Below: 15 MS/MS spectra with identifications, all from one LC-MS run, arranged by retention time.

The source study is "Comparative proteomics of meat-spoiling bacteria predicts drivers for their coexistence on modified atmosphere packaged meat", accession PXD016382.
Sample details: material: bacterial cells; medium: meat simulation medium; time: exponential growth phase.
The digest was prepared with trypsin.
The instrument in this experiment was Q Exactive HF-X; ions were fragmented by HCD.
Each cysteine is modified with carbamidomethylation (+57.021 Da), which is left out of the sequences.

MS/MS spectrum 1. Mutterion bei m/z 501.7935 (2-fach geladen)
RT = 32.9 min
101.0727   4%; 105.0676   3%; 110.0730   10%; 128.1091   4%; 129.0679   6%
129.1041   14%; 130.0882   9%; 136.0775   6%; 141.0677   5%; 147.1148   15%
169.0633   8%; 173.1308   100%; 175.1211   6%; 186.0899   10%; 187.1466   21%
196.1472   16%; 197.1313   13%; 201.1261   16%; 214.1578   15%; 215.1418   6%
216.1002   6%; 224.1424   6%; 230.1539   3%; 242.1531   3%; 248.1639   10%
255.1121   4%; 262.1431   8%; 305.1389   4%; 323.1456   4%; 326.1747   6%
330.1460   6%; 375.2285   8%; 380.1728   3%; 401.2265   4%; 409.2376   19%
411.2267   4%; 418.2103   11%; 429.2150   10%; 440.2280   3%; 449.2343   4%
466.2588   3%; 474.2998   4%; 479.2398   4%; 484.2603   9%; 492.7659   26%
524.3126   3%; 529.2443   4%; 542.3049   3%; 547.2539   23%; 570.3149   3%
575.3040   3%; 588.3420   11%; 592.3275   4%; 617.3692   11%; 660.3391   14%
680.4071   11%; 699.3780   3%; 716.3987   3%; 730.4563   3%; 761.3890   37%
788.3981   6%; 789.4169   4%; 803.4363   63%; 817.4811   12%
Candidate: GQSIGTVNVK, probability 0.90
Peaks accounted for:
- y1, 147.1148
- y6, 617.3692
- y7, 730.4563
- y8, 817.4811
- b2, 186.0899
- y1-H2O, 129.1041
- y1-NH3, 130.0882
- b2-NH3, 169.0633
- b3-H2O, 255.1121
- Imm-Q, 101.0727
Probably co-isolated: SISQNVIDK/2 at m/z 502.28, with b2 201.1261, y2 262.1431, y3 375.2285, y4 474.2998, y5 588.3420, y6 716.3987, y7 803.4363

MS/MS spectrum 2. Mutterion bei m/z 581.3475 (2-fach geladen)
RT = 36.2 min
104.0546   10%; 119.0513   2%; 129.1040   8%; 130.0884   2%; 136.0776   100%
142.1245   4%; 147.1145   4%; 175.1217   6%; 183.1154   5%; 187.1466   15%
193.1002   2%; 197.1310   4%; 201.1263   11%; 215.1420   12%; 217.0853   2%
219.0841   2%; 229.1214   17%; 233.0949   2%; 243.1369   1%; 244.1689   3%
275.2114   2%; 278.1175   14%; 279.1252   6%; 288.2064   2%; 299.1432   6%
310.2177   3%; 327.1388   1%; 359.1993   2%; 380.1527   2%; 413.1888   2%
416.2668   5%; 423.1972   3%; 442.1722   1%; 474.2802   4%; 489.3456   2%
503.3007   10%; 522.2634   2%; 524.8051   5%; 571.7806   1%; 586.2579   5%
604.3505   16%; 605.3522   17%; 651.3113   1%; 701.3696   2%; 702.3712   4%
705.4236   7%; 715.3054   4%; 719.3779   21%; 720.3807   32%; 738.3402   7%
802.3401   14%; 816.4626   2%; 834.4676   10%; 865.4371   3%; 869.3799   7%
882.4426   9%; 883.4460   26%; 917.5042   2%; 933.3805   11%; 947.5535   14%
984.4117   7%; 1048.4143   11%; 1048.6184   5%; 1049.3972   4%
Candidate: ITLETDTLKK, probability 0.99
Peaks accounted for:
- y1, 147.1145
- y2, 275.2114
- y4, 489.3456
- y6, 705.4236
- y7, 834.4676
- y8, 947.5535
- y8++, 474.2802
- y9++, 524.8051
- b2, 215.1420
- y1-H2O, 129.1040
- y1-NH3, 130.0884
- y7-H2O, 816.4626
- b2-H2O, 197.1310
- b3-H2O, 310.2177
- a2, 187.1466
Probably co-isolated: GGYYDTSGALR/2 at m/z 580.28, with y1 175.1217, b3 278.1175, y2 288.2064, y4 416.2668, y5 503.3007, y6 604.3505, y7 719.3779, y8 882.4426

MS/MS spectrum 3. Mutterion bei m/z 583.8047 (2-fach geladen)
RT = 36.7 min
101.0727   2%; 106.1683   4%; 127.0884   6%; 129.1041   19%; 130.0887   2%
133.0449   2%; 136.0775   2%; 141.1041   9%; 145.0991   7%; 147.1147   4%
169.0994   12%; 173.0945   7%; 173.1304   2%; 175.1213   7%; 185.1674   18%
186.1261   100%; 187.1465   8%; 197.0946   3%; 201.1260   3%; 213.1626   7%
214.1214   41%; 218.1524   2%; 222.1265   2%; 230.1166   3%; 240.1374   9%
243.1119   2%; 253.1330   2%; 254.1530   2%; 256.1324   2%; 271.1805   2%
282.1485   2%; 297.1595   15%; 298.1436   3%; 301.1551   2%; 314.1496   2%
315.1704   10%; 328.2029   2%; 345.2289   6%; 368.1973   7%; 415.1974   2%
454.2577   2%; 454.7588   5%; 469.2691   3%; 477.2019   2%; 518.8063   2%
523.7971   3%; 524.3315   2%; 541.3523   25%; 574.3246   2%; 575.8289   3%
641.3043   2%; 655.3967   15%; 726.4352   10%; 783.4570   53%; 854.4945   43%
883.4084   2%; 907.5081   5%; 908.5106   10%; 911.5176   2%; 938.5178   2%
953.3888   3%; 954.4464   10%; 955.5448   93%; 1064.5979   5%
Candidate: LVANQYMEAK, probability 0.90
Peaks accounted for:
- y1, 147.1147
- y2, 218.1524
- y5, 641.3043
- y7, 883.4084
- y8, 954.4464
- b2, 213.1626
- y1-H2O, 129.1041
- y1-NH3, 130.0887
- y2-NH3, 201.1260
- a2, 185.1674
- Imm-Q, 101.0727
- Imm-Y, 136.0775

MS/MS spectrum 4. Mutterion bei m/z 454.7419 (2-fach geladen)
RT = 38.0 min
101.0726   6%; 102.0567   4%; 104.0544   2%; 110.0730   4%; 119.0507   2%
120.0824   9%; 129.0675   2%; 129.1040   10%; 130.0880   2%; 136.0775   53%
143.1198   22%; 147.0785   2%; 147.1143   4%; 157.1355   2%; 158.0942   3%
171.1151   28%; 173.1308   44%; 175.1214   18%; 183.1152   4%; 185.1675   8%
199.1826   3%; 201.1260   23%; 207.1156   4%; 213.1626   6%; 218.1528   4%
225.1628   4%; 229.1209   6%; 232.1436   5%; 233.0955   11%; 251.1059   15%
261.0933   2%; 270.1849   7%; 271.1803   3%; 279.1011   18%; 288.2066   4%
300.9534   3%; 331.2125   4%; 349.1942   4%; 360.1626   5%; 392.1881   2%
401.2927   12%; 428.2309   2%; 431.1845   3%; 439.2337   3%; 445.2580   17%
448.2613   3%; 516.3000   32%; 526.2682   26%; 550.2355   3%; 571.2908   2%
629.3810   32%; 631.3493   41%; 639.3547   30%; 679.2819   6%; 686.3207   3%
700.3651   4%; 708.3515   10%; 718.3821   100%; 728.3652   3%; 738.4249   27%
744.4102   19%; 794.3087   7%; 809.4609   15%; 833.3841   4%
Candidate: TVMEVMAK, probability 0.90
Peaks accounted for:
- y1, 147.1143
- y2, 218.1528
- y3, 349.1942
- y4, 448.2613
- y6, 708.3515
- b2, 201.1260
- y1-H2O, 129.1040
- y1-NH3, 130.0880
- b2-H2O, 183.1152
- a2, 173.1308
- Imm-E, 102.0567
- Imm-M, 104.0544

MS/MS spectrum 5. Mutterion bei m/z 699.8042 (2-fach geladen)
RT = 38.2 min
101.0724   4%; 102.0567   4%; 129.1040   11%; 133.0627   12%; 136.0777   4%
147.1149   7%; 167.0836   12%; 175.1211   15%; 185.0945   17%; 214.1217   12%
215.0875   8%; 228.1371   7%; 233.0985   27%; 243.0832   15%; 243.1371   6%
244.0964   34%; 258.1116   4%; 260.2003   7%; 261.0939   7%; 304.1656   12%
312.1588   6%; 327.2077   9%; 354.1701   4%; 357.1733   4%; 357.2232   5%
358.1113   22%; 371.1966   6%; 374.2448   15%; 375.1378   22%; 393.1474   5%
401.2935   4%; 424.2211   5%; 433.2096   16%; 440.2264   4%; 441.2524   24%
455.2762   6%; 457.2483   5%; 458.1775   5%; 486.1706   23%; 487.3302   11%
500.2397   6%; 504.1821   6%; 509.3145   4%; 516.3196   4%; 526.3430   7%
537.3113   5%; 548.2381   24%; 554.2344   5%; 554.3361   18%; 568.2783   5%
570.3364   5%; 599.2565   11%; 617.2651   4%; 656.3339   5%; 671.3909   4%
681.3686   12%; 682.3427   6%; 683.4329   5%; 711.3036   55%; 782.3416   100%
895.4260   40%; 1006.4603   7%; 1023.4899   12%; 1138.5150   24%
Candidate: EMDQLAYDEER, probability 0.99
Peaks accounted for:
- y1, 175.1211
- y2, 304.1656
- y3, 433.2096
- y4, 548.2381
- y5, 711.3036
- y6, 782.3416
- y7, 895.4260
- y8, 1023.4899
- y9, 1138.5150
- b2, 261.0939
- b4, 504.1821
- b5, 617.2651
- y8-NH3, 1006.4603
- b2-H2O, 243.0832
- b3-H2O, 358.1113
- b4-H2O, 486.1706
- b5-H2O, 599.2565
- a1, 102.0567
- a2, 233.0985
- internal DQ, 244.0964
- internal MDQ, 375.1378
- Imm-Q, 101.0724
- Imm-Y, 136.0777

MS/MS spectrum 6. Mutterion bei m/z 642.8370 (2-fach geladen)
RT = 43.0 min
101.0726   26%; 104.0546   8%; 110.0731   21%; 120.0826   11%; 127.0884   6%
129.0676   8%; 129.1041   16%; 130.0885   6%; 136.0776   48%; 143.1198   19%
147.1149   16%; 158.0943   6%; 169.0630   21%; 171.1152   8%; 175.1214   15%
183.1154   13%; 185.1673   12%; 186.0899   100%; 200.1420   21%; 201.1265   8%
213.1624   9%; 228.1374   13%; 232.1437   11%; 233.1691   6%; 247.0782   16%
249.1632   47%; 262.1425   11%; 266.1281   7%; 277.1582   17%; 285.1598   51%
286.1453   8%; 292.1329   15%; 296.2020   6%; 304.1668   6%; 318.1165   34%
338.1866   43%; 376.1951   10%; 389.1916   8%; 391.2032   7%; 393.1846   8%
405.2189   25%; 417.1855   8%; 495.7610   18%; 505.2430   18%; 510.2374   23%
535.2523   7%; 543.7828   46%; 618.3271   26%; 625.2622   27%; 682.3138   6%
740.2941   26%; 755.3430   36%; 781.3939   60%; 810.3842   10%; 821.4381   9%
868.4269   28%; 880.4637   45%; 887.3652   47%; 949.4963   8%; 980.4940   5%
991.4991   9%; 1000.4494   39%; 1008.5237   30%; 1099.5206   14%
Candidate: LYQVYLENSR, probability 0.90
Peaks accounted for:
- y1, 175.1214
- y3, 376.1951
- y4, 505.2430
- y5, 618.3271
- y6, 781.3939
- y6++, 391.2032
- y7, 880.4637
- y8, 1008.5237
- b2, 277.1582
- b3, 405.2189
- y1-NH3, 158.0943
- y8-NH3, 991.4991
- y8-H2O++, 495.7610
- a2, 249.1632
- Imm-Q, 101.0726
- Imm-Y, 136.0776
Probably co-isolated: MDAVLGYSTDGR/2 at m/z 642.81, with y2 232.1437, b2 247.0782, b3 318.1165, b4 417.1855, y5 535.2523, y7 755.3430, y8 868.4269

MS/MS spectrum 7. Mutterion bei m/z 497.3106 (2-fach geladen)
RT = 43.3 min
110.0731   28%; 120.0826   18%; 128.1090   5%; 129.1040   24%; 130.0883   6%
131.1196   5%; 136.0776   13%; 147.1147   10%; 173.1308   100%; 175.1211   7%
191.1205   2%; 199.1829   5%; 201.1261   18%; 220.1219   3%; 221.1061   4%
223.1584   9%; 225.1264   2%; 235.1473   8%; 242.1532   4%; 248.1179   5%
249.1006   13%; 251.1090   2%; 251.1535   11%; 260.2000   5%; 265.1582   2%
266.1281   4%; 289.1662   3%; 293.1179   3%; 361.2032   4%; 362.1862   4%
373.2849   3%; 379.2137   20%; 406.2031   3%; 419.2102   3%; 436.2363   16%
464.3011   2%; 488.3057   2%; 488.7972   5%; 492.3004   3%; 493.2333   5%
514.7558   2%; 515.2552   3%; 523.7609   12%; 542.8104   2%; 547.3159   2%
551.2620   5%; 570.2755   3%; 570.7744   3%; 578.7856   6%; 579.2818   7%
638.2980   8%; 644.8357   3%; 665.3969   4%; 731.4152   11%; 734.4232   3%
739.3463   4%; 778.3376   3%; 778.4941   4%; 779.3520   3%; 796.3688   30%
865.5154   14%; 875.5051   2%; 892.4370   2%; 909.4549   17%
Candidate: KSIYEILK, probability 0.90
Peaks accounted for:
- y1, 147.1147
- y2, 260.2000
- y3, 373.2849
- y5, 665.3969
- y7, 865.5154
- b6, 734.4232
- y1-H2O, 129.1040
- y1-NH3, 130.0883
- parent-H2O++, 488.3057
- parent-NH3++, 488.7972
- Imm-Y, 136.0776
Probably co-isolated: SLIQHLGTSDFNR/3 at m/z 496.60, with y1 175.1211, b2 201.1261, y2 289.1662, y3 436.2363, y4 551.2620, y5 638.2980, y6 739.3463, y7 796.3688, y8 909.4549

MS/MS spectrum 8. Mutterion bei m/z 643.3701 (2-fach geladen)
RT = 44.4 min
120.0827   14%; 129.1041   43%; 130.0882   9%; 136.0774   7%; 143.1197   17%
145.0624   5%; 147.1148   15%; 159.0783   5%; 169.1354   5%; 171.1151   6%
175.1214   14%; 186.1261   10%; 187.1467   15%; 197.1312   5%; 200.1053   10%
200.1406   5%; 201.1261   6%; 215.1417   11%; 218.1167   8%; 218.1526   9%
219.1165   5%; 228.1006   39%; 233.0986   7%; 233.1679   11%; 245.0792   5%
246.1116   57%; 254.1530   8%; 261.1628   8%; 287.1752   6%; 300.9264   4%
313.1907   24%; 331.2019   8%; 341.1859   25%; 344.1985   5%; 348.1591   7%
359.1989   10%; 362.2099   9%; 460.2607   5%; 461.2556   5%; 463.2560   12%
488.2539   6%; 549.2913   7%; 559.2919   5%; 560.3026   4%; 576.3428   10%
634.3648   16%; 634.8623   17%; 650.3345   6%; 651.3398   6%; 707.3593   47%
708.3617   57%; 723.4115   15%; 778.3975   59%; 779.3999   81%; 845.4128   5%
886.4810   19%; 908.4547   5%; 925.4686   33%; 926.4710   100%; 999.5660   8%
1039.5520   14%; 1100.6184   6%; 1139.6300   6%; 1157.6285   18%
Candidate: KGTLYFLTGSAK, probability 0.99
Peaks accounted for:
- y1, 147.1148
- y2, 218.1526
- y4, 362.2099
- y5, 463.2560
- y6, 576.3428
- y7, 723.4115
- y8, 886.4810
- y9, 999.5660
- y10, 1100.6184
- y11, 1157.6285
- b2, 186.1261
- b3, 287.1752
- b11, 1139.6300
- y1-H2O, 129.1041
- y1-NH3, 130.0882
- y2-H2O, 200.1406
- y2-NH3, 201.1261
- y4-H2O, 344.1985
- parent-H2O++, 634.3648
- parent-NH3++, 634.8623
- Imm-F, 120.0827
- Imm-Y, 136.0774

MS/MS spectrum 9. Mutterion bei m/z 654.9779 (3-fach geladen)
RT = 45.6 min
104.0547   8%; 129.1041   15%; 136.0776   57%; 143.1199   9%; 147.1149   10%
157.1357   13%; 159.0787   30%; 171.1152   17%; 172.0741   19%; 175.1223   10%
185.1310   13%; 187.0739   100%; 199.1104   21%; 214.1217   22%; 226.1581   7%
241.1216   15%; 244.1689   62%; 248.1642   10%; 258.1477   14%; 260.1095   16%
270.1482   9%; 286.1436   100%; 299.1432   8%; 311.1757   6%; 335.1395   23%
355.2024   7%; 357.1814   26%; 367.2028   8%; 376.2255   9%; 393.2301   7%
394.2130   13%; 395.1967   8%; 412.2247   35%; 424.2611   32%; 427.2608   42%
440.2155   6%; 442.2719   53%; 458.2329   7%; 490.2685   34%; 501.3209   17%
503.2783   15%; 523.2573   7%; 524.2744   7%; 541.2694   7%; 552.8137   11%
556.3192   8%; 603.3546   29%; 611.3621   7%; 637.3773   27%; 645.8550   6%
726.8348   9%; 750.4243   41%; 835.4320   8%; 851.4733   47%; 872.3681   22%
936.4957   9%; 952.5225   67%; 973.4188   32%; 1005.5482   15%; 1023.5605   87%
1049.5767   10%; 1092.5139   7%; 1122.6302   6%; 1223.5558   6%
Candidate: IAYYTQMTEDMDPTKR, probability 0.90
Peaks accounted for:
- y1, 175.1223
- y4, 501.3209
- y9, 1092.5139
- y10, 1223.5558
- y12++, 726.8348
- b2, 185.1310
- a2, 157.1357
- Imm-M, 104.0547
- Imm-Y, 136.0776
Probably co-isolated: DAVATTFLNQTK/2 at m/z 654.85, with y1 147.1149, b2 187.0739, y2 248.1642, b3 286.1436, b4 357.1814, y3 376.2255, b5 458.2329, y4 490.2685, y5 603.3546, y6 750.4243, y7 851.4733, y8 952.5225, y9 1023.5605, y10 1122.6302

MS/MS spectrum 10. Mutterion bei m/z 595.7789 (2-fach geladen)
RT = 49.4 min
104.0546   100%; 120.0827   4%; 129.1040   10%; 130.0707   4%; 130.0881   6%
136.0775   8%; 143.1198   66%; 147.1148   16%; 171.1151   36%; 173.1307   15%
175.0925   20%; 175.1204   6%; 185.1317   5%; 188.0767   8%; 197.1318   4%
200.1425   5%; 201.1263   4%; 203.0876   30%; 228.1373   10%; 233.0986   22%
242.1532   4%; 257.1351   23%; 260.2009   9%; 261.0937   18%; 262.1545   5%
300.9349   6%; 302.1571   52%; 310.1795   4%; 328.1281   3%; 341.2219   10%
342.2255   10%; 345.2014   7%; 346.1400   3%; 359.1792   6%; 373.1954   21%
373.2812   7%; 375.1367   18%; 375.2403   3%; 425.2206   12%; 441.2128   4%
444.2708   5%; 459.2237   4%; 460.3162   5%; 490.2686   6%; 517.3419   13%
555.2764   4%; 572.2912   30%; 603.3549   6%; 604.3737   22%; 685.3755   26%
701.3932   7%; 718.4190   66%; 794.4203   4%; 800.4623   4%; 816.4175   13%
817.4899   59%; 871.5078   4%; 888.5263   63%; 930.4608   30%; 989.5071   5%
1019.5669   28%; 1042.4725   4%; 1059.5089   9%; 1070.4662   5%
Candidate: MENMLFYSR, probability 0.99
Peaks accounted for:
- y1, 175.1204
- y2, 262.1545
- y3, 425.2206
- y4, 572.2912
- y5, 685.3755
- y6, 816.4175
- y7, 930.4608
- y8, 1059.5089
- b2, 261.0937
- b3, 375.1367
- y8-NH3, 1042.4725
- a2, 233.0986
- internal NML, 359.1792
- Imm-M, 104.0546
- Imm-F, 120.0827
- Imm-Y, 136.0775

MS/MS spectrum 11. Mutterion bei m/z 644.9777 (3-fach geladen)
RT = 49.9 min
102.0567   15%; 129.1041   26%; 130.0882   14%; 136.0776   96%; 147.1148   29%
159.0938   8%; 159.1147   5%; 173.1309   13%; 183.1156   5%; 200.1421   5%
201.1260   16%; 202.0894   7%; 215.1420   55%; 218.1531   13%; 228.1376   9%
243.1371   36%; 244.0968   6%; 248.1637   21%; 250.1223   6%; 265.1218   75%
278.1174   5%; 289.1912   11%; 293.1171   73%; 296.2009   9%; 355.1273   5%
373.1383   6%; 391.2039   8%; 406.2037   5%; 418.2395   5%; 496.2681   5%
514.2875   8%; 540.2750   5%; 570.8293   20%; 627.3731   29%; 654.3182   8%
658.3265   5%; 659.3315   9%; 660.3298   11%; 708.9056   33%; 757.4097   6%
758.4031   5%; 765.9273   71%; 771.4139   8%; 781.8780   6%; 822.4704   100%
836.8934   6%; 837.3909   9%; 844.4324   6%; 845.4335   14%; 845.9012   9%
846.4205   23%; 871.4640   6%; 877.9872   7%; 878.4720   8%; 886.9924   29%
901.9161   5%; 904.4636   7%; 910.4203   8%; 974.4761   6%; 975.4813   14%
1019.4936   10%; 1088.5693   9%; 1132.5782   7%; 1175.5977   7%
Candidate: LEENEWLDHLNYETK, probability 0.99
Peaks accounted for:
- y1, 147.1148
- y2, 248.1637
- y4, 540.2750
- y5, 654.3182
- y7, 904.4636
- y8, 1019.4936
- y9, 1132.5782
- y13++, 845.9012
- y14++, 910.4203
- b2, 243.1371
- y1-H2O, 129.1041
- y1-NH3, 130.0882
- y13-H2O++, 836.8934
- y13-NH3++, 837.3909
- y14-NH3++, 901.9161
- a2, 215.1420
- internal EEN-H2O, 355.1273
- internal EEN, 373.1383
- internal LNY, 391.2039
- Imm-E, 102.0567
- Imm-Y, 136.0776
- Imm-W, 159.0938

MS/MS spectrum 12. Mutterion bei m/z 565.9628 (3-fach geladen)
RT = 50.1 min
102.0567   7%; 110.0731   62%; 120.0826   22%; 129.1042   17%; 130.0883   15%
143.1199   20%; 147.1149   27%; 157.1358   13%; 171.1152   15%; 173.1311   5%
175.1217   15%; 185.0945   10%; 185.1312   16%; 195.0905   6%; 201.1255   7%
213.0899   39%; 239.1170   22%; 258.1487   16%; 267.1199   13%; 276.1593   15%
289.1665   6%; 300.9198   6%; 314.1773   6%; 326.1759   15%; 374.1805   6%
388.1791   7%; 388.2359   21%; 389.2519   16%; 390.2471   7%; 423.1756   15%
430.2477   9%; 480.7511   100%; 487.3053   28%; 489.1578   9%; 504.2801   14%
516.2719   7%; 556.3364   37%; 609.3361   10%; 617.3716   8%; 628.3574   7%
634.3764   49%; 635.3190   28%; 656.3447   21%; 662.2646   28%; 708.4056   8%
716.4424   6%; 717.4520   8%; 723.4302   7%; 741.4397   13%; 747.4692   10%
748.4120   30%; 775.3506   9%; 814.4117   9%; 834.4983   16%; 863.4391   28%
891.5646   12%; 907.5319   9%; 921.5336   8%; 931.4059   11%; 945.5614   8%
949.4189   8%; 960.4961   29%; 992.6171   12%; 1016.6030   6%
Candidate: M[Oxidation]RDENLSSLFVVNR, probability 0.99
Peaks accounted for:
- y1, 175.1217
- y2, 289.1665
- y3, 388.2359
- y4, 487.3053
- y5, 634.3764
- y6, 747.4692
- y7, 834.4983
- y8, 921.5336
- b5, 662.2646
- b6, 775.3506
- b6++, 388.1791
- b8, 949.4189
- y9-H2O, 1016.6030
- b8-H2O, 931.4059
- Imm-E, 102.0567
- Imm-F, 120.0826

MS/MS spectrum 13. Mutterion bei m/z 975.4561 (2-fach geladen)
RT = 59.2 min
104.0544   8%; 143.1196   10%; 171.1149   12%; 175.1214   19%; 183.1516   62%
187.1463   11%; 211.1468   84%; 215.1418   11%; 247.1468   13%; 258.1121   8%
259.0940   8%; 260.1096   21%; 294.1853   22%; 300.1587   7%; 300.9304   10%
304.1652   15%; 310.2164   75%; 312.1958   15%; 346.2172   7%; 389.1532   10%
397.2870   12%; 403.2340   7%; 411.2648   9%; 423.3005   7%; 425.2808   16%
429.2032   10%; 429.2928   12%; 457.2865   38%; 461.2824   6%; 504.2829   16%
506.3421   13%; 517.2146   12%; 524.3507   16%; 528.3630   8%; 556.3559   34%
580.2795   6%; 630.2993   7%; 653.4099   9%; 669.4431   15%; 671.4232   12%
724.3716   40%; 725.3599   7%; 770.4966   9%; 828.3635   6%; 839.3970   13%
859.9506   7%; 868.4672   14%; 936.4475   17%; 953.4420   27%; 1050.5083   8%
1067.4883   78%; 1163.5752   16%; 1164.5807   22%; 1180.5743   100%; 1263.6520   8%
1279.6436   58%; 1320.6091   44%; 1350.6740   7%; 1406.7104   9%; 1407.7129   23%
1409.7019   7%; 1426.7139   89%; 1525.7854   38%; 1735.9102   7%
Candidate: MQEQLPTFFSSNFDMK, probability 0.90
Peaks accounted for:
- y7, 828.3635
- y11, 1320.6091
- b2, 260.1096
- b3, 389.1532
- b4, 517.2146
- b5, 630.2993
- Imm-M, 104.0544
Probably co-isolated: LTPIVFVINNDGYTVER/2 at m/z 975.53, with y1 175.1214, b2 215.1418, y2 304.1652, b3 312.1958, y3 403.2340, b4 425.2808, y4 504.2829, b5 524.3507, b6 671.4232, y6 724.3716, y7 839.3970, y8 953.4420, y9 1067.4883, y10 1180.5743, y11 1279.6436, y12 1426.7139, y13 1525.7854

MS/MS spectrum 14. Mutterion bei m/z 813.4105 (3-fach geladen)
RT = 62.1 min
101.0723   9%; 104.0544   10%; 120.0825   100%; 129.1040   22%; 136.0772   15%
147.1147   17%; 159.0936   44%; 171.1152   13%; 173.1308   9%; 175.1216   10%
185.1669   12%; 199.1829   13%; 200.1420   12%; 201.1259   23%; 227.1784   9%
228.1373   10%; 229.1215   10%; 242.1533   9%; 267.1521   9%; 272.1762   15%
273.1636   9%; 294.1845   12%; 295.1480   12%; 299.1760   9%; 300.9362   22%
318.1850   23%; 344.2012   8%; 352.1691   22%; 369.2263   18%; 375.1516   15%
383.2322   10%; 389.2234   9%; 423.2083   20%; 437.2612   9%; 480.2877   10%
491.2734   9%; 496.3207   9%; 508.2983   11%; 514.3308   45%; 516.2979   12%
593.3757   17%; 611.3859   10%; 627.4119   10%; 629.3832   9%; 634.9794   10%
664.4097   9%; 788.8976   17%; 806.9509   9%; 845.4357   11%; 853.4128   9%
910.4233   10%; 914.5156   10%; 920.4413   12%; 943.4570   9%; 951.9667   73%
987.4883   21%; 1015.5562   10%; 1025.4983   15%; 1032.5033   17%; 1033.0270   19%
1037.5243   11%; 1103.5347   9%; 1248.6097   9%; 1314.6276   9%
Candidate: LGFFAPTAGQEASQLASHFAMEK, probability 0.90
Peaks accounted for:
- y1, 147.1147
- y8, 920.4413
- y11, 1248.6097
- y18++, 951.9667
- y19++, 987.4883
- b2, 171.1152
- b3, 318.1850
- y1-H2O, 129.1040
- y18-NH3++, 943.4570
- internal GFF, 352.1691
- internal GFFA, 423.2083
- Imm-Q, 101.0723
- Imm-M, 104.0544
- Imm-F, 120.0825

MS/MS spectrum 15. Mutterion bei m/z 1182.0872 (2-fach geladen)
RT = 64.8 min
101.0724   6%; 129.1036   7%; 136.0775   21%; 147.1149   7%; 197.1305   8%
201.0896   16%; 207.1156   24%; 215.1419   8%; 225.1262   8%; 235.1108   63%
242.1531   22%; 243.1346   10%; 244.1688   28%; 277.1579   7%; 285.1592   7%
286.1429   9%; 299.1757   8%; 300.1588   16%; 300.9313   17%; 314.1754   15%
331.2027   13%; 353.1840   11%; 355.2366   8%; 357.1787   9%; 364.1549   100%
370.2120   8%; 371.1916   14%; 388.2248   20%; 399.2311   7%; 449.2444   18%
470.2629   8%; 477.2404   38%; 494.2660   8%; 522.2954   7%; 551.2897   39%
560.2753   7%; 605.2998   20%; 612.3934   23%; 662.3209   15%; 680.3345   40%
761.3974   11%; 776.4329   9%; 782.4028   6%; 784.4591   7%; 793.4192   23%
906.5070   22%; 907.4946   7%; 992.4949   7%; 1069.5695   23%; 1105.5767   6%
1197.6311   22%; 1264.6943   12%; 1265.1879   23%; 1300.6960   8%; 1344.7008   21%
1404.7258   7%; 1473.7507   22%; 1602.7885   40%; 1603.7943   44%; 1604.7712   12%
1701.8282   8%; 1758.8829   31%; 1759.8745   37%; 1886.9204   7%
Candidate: YAELQGVEEFQYLIEYGSPK, probability 0.99
Peaks accounted for:
- y1, 147.1149
- y2, 244.1688
- y3, 331.2027
- y4, 388.2248
- y5, 551.2897
- y6, 680.3345
- y7, 793.4192
- y8, 906.5070
- y9, 1069.5695
- y10, 1197.6311
- y11, 1344.7008
- y12, 1473.7507
- y13, 1602.7885
- y15, 1758.8829
- b2, 235.1108
- b3, 364.1549
- b4, 477.2404
- b5, 605.2998
- b6, 662.3209
- b7, 761.3974
- y1-H2O, 129.1036
- y3-NH3, 314.1754
- y4-H2O, 370.2120
- a2, 207.1156
- a4, 449.2444
- internal AE, 201.0896
- internal LQ, 242.1531
- internal YL, 277.1579
- internal QGV, 285.1592
- internal GVE, 286.1429
- internal LQG, 299.1757
- Imm-Q, 101.0724
- Imm-Y, 136.0775
- y13 iso1, 1603.7943
- y15 iso1, 1759.8745